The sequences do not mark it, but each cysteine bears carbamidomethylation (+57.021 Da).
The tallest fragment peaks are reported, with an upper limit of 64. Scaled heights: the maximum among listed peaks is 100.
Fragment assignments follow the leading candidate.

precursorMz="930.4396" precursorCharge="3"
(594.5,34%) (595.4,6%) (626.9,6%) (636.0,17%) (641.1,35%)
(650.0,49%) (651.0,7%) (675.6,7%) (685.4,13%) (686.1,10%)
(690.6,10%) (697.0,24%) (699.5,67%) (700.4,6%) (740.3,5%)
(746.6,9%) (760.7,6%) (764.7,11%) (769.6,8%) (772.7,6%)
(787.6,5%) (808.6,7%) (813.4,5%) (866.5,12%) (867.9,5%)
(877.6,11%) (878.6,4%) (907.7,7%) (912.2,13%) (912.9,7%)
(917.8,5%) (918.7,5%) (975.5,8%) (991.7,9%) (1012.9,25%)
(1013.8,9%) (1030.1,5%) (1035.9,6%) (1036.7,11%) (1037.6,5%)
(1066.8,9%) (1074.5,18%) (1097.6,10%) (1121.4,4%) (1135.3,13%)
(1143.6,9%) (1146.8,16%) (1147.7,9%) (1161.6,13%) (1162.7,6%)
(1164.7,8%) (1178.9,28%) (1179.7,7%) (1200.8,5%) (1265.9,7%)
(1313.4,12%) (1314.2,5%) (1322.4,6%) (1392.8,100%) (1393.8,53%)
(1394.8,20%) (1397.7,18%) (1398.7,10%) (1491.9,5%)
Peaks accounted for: 808.6 (y(7)) | 1036.7 (y(9) +ID) | 1164.7 (y(10) +Q) | 1392.8 (y(12) +PM) | 697.0 (y(12)²⁺) | 1491.9 (y(13) +V) | 746.6 (y(13)²⁺) | 1066.8 (y(19)²⁺) | 1135.3 (y(20)²⁺ +H) | 1178.9 (y(21)²⁺ +S) | 975.5 (b(9)) | 1074.5 (b(10) +V) | 1161.6 (b(11) +S) | 650.0 (b(12)²⁺ +H) | 1397.7 (b(13) +V) | 699.5 (b(13)²⁺) | 877.6 (b(16)²⁺ +PMQ) | 991.7 (b(18)²⁺ +ID) | 1143.6 (b(11)-H2O) | 641.1 (b(12)-H2O²⁺) | 690.6 (b(13)-H2O²⁺) | 1037.6 (y(9)+i) | 1393.8 (y(12)+i) | 1398.7 (b(13)+i)
Match: GYNVSHSTEVSHVPMQIDMQTGMIK (confidence 99%)
Modifications: none; Elemental formula: C118H189N33O39S3; Monoisotopic mass: 2788.2983 Da; Bond coverage: 11 of 24; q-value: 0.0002; Source protein: adenylate kinase (CHLRE_07g325723v5, A8JH21); Taxon: Chlamydomonas reinhardtii; Observed mass: 2788.297 Da; Order not shown by the fragments: G1-V4, S7-E9, P14-M15, I17-D18, M19-K25

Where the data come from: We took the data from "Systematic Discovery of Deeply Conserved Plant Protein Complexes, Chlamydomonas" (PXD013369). The sample originates from Chlamydomonas reinhardtii. Experimental condition: run type: fraction series; strain: UTEX 2337 (cell wall-less); material: whole cells; extract: nuclear extract (CelLytic PN kit); method: size exclusion fractionation (BioSep-SEC-s4000), Orbitrap Fusion; fraction: 27. Protein digestion was performed with trypsin. Fragment m/z values are accurate only to about 0.5.